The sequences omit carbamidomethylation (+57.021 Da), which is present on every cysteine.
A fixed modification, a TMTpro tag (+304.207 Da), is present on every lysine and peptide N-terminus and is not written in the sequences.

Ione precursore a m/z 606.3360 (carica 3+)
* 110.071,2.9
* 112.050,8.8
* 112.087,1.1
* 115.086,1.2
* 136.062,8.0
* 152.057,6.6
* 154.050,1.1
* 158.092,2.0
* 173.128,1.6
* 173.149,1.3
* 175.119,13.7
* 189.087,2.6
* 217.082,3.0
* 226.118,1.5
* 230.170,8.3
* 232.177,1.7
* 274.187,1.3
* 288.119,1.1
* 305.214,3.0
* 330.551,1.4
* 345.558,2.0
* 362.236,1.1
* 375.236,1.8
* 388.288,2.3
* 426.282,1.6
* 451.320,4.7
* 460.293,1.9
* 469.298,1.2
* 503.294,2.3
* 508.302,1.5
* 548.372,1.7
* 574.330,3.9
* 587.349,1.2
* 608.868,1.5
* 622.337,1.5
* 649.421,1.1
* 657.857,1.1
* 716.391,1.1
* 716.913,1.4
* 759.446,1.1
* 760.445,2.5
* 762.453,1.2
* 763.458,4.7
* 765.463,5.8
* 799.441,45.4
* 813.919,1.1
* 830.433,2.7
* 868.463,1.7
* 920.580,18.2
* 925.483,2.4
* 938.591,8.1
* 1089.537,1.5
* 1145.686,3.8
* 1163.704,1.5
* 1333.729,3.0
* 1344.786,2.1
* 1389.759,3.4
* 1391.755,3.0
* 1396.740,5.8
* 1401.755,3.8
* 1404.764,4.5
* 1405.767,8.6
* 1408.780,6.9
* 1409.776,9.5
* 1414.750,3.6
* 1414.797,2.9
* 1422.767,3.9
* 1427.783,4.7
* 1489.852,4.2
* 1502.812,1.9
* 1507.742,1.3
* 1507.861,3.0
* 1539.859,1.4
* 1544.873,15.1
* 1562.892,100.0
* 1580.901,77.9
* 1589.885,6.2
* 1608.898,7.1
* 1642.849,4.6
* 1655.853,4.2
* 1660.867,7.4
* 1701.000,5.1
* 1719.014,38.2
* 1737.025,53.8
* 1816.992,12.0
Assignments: 175.119 is y1 +R | 274.187 is y2 +V | 375.236 is y3 +T | 503.294 is y4 +Q | 574.330 is y5 +A | 799.441 is y7 +PQ | 362.236 is b1 +G | 426.282 is b3(2+) +KG | 622.337 is b6(2+) +S[+79.9663]PQ | 657.857 is b7(2+) +A | 158.092 is y1-17 | 868.463 is y8-98 | 925.483 is y9-98 | 920.580 is b4-98 | 1145.686 is b6-98 | 608.868 is b7-98(2+) | 1344.786 is b8-98 | 1816.992 is parent | 112.087 is imm(R-17) | 305.214 is intact tag
Candidates:
1. GKGS[+79.9663]PQAQTVR (confident, 99%)
Modifications: phosphorylation on S4
Explained intensity: 20%
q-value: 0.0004
Neutral mass: 1815.986 Da
Residues whose order the peaks leave open: K2-G3, P5-Q6

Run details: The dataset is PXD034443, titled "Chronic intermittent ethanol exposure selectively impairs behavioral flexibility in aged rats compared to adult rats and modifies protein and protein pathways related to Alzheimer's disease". The sample originates from Rattus norvegicus. Recorded for this sample: material: hippocampus; time: young adult (8 weeks old at start); extract: phosphopeptide enrichment; tmt mix: ethanol gavage and water gavage rats; fraction: 10. The proteins underwent trypsin digestion. The peptides were measured on Q Exactive HF.